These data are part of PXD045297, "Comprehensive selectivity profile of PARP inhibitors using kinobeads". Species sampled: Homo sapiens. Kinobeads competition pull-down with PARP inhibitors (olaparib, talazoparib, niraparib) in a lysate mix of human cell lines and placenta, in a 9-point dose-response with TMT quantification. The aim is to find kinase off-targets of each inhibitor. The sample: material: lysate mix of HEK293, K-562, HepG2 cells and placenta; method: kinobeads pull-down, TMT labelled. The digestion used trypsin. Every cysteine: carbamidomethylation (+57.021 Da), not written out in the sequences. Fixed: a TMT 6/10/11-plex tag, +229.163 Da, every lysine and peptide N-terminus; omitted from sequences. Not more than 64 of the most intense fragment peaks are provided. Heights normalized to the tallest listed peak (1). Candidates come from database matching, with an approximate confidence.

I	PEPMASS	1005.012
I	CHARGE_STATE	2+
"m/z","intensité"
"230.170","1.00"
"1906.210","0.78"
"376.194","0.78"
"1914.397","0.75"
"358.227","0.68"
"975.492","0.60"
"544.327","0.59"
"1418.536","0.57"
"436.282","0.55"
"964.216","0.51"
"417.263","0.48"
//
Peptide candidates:
1. QSVTDTNVILSMDNSR (90%)
PTMs: only the fixed ones
Molecular formula: C79[13C]4H142N23[15N]O31S
Calculated monoisotopic mass: 2008.0098 Da
Share of listed intensity explained: 57%
Cleavages seen: 4 of 15
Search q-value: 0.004
Protein: Keratin, type II cytoskeletal 2 epidermal (KRT2, P35908)
Taxon: Homo sapiens
Observed mass: 2008.009 Da
Termini: one end was not made by the enzyme
Ion assignments: whole tag 230.170, b1 358.227, y3 376.194, a2 417.263, b3 544.327, b7 975.492